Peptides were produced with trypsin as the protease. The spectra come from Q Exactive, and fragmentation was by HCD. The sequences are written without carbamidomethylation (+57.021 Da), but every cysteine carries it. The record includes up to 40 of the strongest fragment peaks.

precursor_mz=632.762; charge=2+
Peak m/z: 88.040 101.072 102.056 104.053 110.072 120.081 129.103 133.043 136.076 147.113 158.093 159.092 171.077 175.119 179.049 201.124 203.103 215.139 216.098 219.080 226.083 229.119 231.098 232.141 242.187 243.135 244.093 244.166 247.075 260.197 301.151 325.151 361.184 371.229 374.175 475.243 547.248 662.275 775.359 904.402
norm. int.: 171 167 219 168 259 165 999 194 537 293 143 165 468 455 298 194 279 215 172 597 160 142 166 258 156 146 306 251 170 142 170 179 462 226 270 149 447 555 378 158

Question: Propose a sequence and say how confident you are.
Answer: DMNELDADEGR (very strong)

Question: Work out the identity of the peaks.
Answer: 88.04 = a1; 102.06 = immonium E; 104.05 = immonium M; 158.09 = y1-NH3; 175.12 = y1; 219.08 = a2; 232.14 = y2; 247.08 = b2; 361.18 = y3; 547.25 = y5; 662.28 = y6; 775.36 = y7; 904.40 = y8

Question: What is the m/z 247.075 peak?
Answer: At m/z 247.075: b2, corresponding to the first 2 residues (DM), charge 1+.

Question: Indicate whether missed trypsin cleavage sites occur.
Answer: None present.